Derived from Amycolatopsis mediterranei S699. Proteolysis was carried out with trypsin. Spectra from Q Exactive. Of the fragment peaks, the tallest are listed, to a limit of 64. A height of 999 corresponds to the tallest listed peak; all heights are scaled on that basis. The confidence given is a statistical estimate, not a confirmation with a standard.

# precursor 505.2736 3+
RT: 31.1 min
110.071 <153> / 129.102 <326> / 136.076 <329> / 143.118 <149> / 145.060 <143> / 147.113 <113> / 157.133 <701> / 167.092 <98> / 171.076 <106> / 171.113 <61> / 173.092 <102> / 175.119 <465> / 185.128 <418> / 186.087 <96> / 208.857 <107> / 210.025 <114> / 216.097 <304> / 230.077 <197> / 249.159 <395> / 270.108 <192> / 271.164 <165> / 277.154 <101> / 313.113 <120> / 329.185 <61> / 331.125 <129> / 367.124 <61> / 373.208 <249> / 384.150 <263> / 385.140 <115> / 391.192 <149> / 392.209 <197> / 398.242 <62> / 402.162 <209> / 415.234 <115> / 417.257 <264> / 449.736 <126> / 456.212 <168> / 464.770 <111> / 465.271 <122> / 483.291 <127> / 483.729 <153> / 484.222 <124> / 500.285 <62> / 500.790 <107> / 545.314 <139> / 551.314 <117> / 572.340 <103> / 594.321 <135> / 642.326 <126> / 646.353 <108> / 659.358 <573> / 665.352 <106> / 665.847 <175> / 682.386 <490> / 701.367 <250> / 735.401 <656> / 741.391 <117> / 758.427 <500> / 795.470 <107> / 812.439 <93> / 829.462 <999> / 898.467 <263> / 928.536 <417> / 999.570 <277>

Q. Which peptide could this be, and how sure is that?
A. IANDTAVAVNQGGKR
Conf.: confident, 99%
Alternative assignments: -

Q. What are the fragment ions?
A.
- 175.119: y1
- 417.257: y4
- 545.314: y5
- 659.358: y6
- 758.427: y7
- 829.462: y8
- 415.234: y8²⁺
- 928.536: y9
- 464.770: y9²⁺
- 999.570: y10
- 500.285: y10²⁺
- 665.352: y13²⁺
- 185.128: b2
- 642.326: y6-NH3
- 812.439: y8-NH3
- 157.133: a2
- 143.118: internal AV-CO
- 171.113: internal AV
- 173.092: internal TA
- 186.087: internal AN
- 230.077: internal ND
- 313.113: internal NDT-H2O
- 331.125: internal NDT
- 402.162: internal ANDT
- 465.271: y9²⁺+i

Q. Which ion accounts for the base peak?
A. m/z 829.462 is y8: the last 8 residues (AVNQGGKR), charge 1+.

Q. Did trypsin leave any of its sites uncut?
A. missed=1; after K14.

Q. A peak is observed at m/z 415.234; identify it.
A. The signal at m/z 415.234 is annotated y8²⁺: the last 8 residues (AVNQGGKR), charge 2+.